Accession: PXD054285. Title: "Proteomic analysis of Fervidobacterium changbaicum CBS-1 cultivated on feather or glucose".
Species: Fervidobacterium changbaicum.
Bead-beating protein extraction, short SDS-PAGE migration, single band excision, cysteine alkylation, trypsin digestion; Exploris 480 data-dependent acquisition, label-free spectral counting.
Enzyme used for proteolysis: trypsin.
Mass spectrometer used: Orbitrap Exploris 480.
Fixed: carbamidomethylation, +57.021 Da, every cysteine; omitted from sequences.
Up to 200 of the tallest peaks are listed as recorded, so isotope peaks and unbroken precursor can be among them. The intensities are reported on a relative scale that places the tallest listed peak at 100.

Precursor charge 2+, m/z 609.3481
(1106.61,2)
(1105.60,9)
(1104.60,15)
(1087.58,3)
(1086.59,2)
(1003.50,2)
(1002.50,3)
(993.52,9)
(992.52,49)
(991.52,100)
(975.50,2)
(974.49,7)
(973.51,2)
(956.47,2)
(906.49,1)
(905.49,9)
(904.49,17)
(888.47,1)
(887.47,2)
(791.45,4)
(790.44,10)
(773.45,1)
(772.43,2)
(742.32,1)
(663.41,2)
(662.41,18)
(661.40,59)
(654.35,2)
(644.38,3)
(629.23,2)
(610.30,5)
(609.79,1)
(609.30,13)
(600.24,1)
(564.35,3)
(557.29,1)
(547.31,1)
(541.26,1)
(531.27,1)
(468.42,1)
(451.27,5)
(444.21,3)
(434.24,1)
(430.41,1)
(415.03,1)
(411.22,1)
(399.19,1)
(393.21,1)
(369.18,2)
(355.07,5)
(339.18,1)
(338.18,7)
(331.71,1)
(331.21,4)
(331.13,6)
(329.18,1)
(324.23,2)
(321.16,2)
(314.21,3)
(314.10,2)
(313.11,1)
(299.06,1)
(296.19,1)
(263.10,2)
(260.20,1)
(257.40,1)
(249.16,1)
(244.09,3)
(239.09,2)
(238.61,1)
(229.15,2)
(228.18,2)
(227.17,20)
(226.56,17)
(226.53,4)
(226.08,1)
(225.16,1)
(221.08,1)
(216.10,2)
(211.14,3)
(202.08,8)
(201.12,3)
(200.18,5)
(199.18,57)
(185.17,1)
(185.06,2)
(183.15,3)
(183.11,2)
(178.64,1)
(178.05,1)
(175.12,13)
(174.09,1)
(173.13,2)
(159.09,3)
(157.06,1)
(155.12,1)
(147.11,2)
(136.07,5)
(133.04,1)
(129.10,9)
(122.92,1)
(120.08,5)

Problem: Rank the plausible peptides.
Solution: ILSNEPLLYR
Match probability: 0.99

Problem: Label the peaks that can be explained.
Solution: y1 = 175.12 | y2 = 338.18 | y3 = 451.27 | y4 = 564.35 | y5 = 661.40 | y5 2+ = 331.21 | y6 = 790.44 | y7 = 904.49 | y8 = 991.52 | y9 = 1104.60 | b2 = 227.17 | b3 = 314.21 | b5 = 557.29 | b6 = 654.35 | y2-NH3 = 321.16 | y3-NH3 = 434.24 | y5-NH3 = 644.38 | y6-H2O = 772.43 | y8-H2O = 973.51 | y8-NH3 = 974.49 | y9-H2O = 1086.59 | y9-NH3 = 1087.58 | b3-H2O = 296.19 | b4-NH3 = 411.22 | a2 = 199.18 | int(LS-CO) = 173.13 | int(SN-CO) = 174.09 | int(LS-H2O) = 183.11 | int(PL-CO) = 183.15 | int(LS) = 201.12 | int(SN) = 202.08 | int(PL) = 211.14 | int(NE-CO) = 216.10 | int(NE-H2O) = 226.08 | int(NE) = 244.09 | int(SNE-H2O) = 313.11 | int(PLL) = 324.23 | int(SNE) = 331.13 | int(LSNE) = 444.21 | Imm-Y = 136.07 | a2 isotope = 200.18 | b2 isotope = 228.18 | y5 2+ isotope = 331.71 | y2 isotope = 339.18 | y5 isotope = 662.41 | y5 2nd isotope = 663.41 | y6 isotope = 791.45 | y7 isotope = 905.49 | y7 2nd isotope = 906.49 | y8-NH3 isotope = 975.50 | y8 isotope = 992.52 | y8 2nd isotope = 993.52 | y9 isotope = 1105.60 | y9 2nd isotope = 1106.61

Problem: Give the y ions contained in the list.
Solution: y1, y2, y3, y4, y5, y6, y7, y8 and y9.

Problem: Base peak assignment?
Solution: m/z 991.52 is y8: the last 8 residues (SNEPLLYR), charge 1+.